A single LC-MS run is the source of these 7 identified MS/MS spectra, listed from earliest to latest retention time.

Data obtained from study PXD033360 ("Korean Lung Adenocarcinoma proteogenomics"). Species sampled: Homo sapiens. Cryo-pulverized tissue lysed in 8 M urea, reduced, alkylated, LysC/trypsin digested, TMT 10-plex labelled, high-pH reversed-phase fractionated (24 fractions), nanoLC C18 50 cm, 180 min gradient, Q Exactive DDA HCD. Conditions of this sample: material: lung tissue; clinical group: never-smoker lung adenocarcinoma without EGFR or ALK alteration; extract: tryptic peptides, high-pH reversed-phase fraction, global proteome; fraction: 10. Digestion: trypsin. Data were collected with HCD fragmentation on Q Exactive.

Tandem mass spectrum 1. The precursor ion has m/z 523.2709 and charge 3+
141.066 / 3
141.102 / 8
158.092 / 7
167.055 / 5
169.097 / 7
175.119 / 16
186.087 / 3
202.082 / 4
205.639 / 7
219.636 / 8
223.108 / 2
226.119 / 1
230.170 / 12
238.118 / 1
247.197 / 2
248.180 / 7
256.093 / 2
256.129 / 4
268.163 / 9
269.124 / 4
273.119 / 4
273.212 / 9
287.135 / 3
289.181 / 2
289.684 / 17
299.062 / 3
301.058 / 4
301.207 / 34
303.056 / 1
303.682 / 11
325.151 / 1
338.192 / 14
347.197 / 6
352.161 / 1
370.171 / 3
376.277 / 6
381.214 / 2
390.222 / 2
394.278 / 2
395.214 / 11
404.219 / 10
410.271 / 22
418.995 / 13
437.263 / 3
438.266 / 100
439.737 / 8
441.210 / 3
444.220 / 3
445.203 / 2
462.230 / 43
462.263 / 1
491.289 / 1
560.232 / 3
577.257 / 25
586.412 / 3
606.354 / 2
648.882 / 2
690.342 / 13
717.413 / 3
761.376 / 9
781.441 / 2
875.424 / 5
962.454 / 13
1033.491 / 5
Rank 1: (tmt)-AHPASNAIDGTER [almost certain, 99%]
Backbone bonds with an ion: 10 of 12
Species: Homo sapiens
Peaks accounted for: 141.102: PA-CO internal, 158.092: y1-NH3, 169.097: PA internal, 175.119: y1, 186.087: NA internal, 202.082: SN internal, 219.636: b2^2+, 223.108: y4-NH3^2+, 230.170: cleaved tag, 238.118: PAS-H2O internal, 256.129: PAS internal, 268.163: b3^2+, 273.119: ASN internal, 273.212: a1, 287.135: y2-NH3, 301.207: b1, 303.682: b4^2+, 338.192: b5-H2O^2+, 347.197: b5^2+, 370.171: PASN internal, 395.214: b6-H2O^2+, 404.219: b6^2+, 410.271: a2, 438.266: b2, 439.737: b7^2+, 441.210: PASNA internal, 444.220: y4-H2O, 445.203: y4-NH3, 462.230: y4, 560.232: y5-NH3, 577.257: y5, 606.354: b4, 690.342: y6, 761.376: y7, 875.424: y8, 962.454: y9, 1033.491: y10

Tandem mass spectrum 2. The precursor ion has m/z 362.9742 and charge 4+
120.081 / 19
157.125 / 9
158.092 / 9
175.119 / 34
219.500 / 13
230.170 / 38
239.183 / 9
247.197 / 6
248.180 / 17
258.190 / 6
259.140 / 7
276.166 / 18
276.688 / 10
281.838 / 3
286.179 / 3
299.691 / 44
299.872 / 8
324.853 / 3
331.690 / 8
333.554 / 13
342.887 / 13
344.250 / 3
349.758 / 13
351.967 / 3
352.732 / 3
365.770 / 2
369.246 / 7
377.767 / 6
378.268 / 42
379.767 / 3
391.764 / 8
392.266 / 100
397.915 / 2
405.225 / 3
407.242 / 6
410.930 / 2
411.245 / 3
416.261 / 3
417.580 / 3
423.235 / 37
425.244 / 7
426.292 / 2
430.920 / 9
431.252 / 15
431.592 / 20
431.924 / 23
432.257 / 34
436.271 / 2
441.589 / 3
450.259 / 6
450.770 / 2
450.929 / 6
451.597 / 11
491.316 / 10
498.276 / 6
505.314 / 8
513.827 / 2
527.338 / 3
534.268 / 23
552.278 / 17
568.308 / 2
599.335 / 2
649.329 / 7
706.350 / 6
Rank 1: (tmt)-RK(tmt)GPEFTR [almost certain, 99%]
Backbone bonds with an ion: 6 of 7
Species: Homo sapiens
Peaks accounted for: 120.081: immonium F, 158.092: y1-NH3, 175.119: y1, 230.170: cleaved tag, 259.140: y2-NH3, 276.166: y2, 299.872: b4^3+, 342.887: b5^3+, 392.266: b3-NH3^2+, 405.225: y3-H2O, 423.235: y3, 505.314: b5-NH3^2+, 513.827: b5^2+, 534.268: y4-H2O, 552.278: y4, 649.329: y5, 706.350: y6

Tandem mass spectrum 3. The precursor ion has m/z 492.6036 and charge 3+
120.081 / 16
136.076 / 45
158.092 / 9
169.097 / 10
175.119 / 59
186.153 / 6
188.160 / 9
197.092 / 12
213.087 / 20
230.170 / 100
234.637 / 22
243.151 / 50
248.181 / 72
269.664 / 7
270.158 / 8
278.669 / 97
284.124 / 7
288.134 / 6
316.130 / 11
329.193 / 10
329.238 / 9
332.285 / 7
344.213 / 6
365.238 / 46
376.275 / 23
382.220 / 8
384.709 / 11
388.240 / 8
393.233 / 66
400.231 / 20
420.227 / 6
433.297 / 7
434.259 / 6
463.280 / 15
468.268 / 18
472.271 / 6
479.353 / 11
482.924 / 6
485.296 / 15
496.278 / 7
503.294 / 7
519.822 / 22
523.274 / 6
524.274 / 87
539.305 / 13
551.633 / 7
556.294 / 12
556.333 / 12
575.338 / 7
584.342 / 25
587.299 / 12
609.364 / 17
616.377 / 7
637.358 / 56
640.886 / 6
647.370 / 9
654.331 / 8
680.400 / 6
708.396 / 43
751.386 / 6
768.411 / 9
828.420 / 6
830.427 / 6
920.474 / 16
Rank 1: (tmt)-YMLAPDAPGRR [almost certain, 99%]
Backbone bonds with an ion: 8 of 10
Species: Homo sapiens
Peaks accounted for: 136.076: immonium Y, 158.092: y1-NH3, 169.097: AP internal, 175.119: y1, 213.087: PD internal, 230.170: cleaved tag, 234.637: y4-NH3^2+, 243.151: y4^2+, 270.158: y5-NH3^2+, 278.669: y5^2+, 284.124: APD internal, 365.238: a1, 382.220: APGR internal, 384.709: y7^2+, 388.240: y3, 393.233: b1, 420.227: y8^2+, 468.268: y4-NH3, 485.296: y4, 496.278: a2, 524.274: b2, 539.305: y5-NH3, 556.333: y5, 609.364: a3, 637.358: b3, 654.331: y6-NH3, 680.400: a4, 708.396: b4, 751.386: y7-NH3, 768.411: y7, 920.474: b6

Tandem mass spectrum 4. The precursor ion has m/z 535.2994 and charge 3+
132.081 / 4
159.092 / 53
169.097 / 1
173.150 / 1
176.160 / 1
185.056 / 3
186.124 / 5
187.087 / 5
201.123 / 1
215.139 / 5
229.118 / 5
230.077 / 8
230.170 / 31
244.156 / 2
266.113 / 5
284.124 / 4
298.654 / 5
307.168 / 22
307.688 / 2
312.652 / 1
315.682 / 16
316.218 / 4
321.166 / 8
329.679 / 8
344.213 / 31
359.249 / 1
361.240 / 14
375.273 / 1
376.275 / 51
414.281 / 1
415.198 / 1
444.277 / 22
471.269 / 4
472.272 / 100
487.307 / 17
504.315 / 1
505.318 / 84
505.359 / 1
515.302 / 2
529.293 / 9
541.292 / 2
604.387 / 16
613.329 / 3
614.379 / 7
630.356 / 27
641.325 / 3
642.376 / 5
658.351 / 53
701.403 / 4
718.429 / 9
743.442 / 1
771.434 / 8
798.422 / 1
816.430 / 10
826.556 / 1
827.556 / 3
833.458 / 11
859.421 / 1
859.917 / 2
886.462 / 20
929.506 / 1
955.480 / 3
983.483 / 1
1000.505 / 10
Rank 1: (tmt)-NQWIDNVEK(tmt) [almost certain, 99%]
Backbone bonds with an ion: 8 of 8
Species: Homo sapiens
Peaks accounted for: 159.092: immonium W, 201.123: ID-CO internal, 229.118: ID internal, 230.077: DN internal, 230.170: cleaved tag, 244.156: y2-H2O^2+, 316.218: a1, 344.213: b1, 359.249: y1-NH3, 376.275: y1, 415.198: WID internal, 444.277: a2, 472.272: b2, 487.307: y2-H2O, 505.318: y2, 529.293: precursor-H2O^3+, 604.387: y3, 630.356: a3, 641.325: b3-NH3, 658.351: b3, 701.403: y4-NH3, 718.429: y4, 743.442: a4, 771.434: b4, 816.430: y5-NH3, 833.458: y5, 886.462: b5, 929.506: y6-NH3, 983.483: b6-NH3, 1000.505: b6

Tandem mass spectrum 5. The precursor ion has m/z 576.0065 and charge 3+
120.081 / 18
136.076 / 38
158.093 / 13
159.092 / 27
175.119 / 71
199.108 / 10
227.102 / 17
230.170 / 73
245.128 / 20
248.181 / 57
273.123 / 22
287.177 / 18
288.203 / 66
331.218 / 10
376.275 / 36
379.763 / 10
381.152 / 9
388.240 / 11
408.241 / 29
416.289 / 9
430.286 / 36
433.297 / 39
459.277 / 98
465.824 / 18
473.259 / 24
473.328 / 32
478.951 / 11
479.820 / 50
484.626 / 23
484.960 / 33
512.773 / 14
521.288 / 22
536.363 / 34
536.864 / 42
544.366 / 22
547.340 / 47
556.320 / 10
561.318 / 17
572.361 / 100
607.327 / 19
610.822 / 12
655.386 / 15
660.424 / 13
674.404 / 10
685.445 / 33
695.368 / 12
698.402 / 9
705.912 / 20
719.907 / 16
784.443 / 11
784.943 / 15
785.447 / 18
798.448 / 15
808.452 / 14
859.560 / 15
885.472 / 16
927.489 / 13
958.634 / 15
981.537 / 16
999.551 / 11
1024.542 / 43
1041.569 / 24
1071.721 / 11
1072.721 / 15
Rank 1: (tmt)-TGAIIPELEREIR [almost certain, 99%]
Backbone bonds with an ion: 10 of 12
Species: Homo sapiens
Peaks accounted for: 158.093: y1-NH3, 175.119: y1, 230.170: cleaved tag, 287.177: y4^2+, 288.203: y2, 331.218: b1, 388.240: b2, 408.241: y6^2+, 459.277: b3, 512.773: y8-NH3^2+, 521.288: y8^2+, 544.366: a4, 556.320: y4-NH3, 572.361: b4, 655.386: b10^2+, 685.445: b5, 698.402: y12^2+, 719.907: b11^2+, 798.448: y6-NH3, 927.489: y7-NH3, 1024.542: y8-NH3, 1041.569: y8

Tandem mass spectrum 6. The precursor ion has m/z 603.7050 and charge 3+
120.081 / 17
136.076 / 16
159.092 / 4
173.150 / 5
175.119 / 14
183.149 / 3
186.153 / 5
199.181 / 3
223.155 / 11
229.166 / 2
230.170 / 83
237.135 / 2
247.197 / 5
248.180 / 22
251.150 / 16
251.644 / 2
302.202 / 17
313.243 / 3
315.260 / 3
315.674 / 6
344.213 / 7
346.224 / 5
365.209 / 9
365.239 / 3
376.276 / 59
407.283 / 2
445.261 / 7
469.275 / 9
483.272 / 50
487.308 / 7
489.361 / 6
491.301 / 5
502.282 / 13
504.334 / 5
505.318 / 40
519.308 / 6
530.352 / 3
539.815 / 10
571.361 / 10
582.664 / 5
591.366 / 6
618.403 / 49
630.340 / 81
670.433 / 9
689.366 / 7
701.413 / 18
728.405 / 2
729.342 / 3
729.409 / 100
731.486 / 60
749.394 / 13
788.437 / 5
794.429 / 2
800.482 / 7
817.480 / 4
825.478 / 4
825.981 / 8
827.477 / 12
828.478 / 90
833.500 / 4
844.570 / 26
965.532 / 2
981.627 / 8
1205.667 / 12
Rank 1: (tmt)-NTGQVVHLLLEK(tmt) [almost certain, 99%]
Backbone bonds with an ion: 11 of 11
Species: Homo sapiens
Peaks accounted for: 223.155: HL-CO internal, 230.170: cleaved tag, 237.135: VH internal, 251.150: HL internal, 344.213: b1, 376.276: y1, 445.261: b2, 483.272: b7^2+, 487.308: y2-H2O, 502.282: b3, 505.318: y2, 539.815: b8^2+, 618.403: y3, 630.340: b4, 701.413: a5, 729.409: b5, 731.486: y4, 800.482: a6, 828.478: b6, 844.570: y5, 965.532: b7, 981.627: y6

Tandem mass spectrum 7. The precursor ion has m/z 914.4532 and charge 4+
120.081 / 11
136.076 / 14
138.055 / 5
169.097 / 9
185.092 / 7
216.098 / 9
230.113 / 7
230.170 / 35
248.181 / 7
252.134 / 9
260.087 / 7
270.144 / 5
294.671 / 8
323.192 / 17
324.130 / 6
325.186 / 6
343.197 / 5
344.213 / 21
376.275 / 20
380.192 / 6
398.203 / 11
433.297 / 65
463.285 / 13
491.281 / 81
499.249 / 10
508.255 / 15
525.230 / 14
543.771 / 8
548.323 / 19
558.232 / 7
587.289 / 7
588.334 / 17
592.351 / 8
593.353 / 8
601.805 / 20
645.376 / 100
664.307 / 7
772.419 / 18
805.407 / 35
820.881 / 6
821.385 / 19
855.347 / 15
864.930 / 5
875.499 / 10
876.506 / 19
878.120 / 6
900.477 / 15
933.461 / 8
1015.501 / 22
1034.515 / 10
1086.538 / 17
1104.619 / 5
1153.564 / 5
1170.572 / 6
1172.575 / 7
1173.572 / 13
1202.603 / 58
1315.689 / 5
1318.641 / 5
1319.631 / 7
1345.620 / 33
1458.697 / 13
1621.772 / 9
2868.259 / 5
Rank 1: (tmt)-NFPPSQDASGDLYTTSSQLTLPATQC(cam)PDGK(tmt) [almost certain, 99%]
Backbone bonds with an ion: 20 of 29
Peaks accounted for: 120.081: immonium F, 136.076: immonium Y, 169.097: PA internal, 185.092: PS internal, 216.098: SQ internal, 230.113: TQ internal, 230.170: cleaved tag, 252.134: PAT-H2O internal, 260.087: SGD internal, 270.144: PAT internal, 323.192: y4^2+, 325.186: QLT-H2O internal, 343.197: QLT internal, 344.213: b1, 376.275: y1, 398.203: PATQ internal, 433.297: y2, 463.285: a2, 491.281: b2, 525.230: PPSQD internal, 548.323: y3, 558.232: PATQC(cam) internal, 588.334: b3, 601.805: y9^2+, 645.376: y4, 772.419: b5, 805.407: y5, 900.477: b6, 933.461: y6, 1015.501: b7, 1034.515: y7, 1086.538: b8, 1173.572: b9, 1202.603: y9, 1315.689: y10, 1345.620: b11, 1458.697: b12, 1621.772: b13